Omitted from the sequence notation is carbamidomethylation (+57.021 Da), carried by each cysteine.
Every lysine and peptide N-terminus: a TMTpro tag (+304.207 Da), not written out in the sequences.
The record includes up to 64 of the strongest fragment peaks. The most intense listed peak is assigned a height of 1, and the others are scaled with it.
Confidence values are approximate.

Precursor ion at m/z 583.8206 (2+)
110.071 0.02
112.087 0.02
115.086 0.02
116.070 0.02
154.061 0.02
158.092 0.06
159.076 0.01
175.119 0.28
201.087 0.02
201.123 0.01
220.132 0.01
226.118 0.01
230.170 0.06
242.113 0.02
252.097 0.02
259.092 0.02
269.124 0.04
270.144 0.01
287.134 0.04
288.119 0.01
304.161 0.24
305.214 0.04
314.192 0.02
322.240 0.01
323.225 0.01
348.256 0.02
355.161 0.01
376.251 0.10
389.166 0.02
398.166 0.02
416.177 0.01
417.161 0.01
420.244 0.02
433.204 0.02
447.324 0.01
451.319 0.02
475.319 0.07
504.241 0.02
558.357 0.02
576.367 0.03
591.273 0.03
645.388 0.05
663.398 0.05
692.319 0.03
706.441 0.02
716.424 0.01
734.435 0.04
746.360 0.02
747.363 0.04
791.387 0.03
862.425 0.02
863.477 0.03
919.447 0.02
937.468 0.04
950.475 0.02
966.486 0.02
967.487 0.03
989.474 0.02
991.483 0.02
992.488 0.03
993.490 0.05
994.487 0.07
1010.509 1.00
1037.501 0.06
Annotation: 175.119: y1, 304.161: y2, 433.204: y3, 504.241: y4, 591.273: y5, 692.319: y6, 791.387: y7, 376.251: b1, 475.319: b2, 576.367: b3, 663.398: b4, 734.435: b5, 863.477: b6, 158.092: y1-NH3, 287.134: y2-NH3, 416.177: y3-NH3, 558.357: b3-H2O, 645.388: b4-H2O, 716.424: b5-H2O, 348.256: a1, 447.324: a2, 706.441: a5, 288.119: internal SAE, 389.166: internal TSAE, 417.161: internal SAEE, 112.087: imm(R-NH3), 305.214: whole tag
First choice: AVTSAEER, 0.99
Mass error: +0.2 ppm
Share of listed intensity explained: 41%
Bonds covered: 7 of 7
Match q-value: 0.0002
Measured neutral mass: 1165.627 Da
Stretches of unproven order: none

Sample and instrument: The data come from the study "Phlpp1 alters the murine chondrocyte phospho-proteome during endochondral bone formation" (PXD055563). The sample originates from Mus musculus. The sample: material: chondrocytes; extract: total protein (unenriched); fraction: 03. Digestion protease: trypsin. The instrument was Orbitrap Fusion Lumos.